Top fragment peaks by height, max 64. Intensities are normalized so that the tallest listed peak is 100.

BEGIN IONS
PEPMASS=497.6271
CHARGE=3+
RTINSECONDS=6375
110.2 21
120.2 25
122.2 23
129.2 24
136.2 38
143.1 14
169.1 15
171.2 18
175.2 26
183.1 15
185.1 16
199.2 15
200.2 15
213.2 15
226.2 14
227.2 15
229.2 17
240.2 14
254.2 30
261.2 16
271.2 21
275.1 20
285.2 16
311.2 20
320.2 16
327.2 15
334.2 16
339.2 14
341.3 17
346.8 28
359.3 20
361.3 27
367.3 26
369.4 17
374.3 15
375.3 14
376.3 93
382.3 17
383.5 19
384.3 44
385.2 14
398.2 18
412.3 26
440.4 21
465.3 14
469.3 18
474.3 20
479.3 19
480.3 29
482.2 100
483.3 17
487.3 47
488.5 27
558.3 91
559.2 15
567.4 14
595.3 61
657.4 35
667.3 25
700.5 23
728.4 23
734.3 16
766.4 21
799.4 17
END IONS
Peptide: (+26)-INLDIPAAVAQALR
Estimated probability: 0.90
Competing matches: none found
Modifications: an acetaldehyde adduct on the N-terminus
Calculated monoisotopic mass: 1489.8617 Da
Mass error: -1.5 ppm
Explained intensity: 34%
Measured neutral mass: 1489.859 Da
Stretches of unproven order: I1-N2, A12-R14
Assigned peaks: 482.2 [b4], 558.3 [y5], 595.3 [b5], 487.3 [y4], 657.4 [y6], 254.2 [b2], 367.3 [b3], 728.4 [y7], 359.3 [y3], 469.3 [y4-18], 799.4 [y8], 382.3 [b7^2], 483.3 [b4 M+1], 559.2 [y5 M+1], 339.2 [a3]

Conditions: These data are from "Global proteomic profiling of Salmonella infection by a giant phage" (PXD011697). Sample origin: Salmonella phage SPN3US. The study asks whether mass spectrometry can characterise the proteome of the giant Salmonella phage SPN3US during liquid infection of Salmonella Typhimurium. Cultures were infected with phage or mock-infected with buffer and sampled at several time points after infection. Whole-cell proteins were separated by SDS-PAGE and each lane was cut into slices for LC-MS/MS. The sample: material: cells; medium: M9CA medium with glucose. Proteolysis was carried out with trypsin. Spectra were acquired on Orbitrap Fusion Lumos. Expect fragment mass errors of up to 0.5 m/z.